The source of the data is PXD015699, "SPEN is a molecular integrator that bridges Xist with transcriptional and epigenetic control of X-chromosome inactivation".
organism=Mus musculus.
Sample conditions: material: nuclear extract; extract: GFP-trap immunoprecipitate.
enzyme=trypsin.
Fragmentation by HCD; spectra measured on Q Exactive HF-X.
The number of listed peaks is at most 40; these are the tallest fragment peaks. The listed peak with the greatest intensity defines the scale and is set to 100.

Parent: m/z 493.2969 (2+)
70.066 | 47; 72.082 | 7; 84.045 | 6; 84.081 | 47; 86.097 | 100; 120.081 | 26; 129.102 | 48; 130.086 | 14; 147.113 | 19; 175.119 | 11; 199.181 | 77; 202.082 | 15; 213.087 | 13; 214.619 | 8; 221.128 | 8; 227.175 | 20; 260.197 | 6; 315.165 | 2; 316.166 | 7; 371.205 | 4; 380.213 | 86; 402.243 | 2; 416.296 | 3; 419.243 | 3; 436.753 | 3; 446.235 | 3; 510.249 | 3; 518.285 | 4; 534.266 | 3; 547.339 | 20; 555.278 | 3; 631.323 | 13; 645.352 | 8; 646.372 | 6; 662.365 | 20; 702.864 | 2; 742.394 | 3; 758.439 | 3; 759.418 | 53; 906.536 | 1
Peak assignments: 147.11 y1 +K | 416.30 y3 +LR | 547.34 y4 +M | 662.37 y5 +D | 759.42 y6 +P | 380.21 y6++ | 436.75 y7++ +L | 227.18 b2 +LL | 129.10 y1-H2O | 130.09 y1-NH3 | 742.39 y6-NH3 | 371.21 y6-H2O++ | 199.18 a2 | 213.09 int(PD) | 70.07 Imm-P | 84.08 Imm-K-NH3 | 86.10 Imm-L/I
ID: LLPDMLRK
Est. probability: 99%
Modified residues: none; Chemical formula: C44H80N12O11S; Order not fixed by the main ion series: L6-R7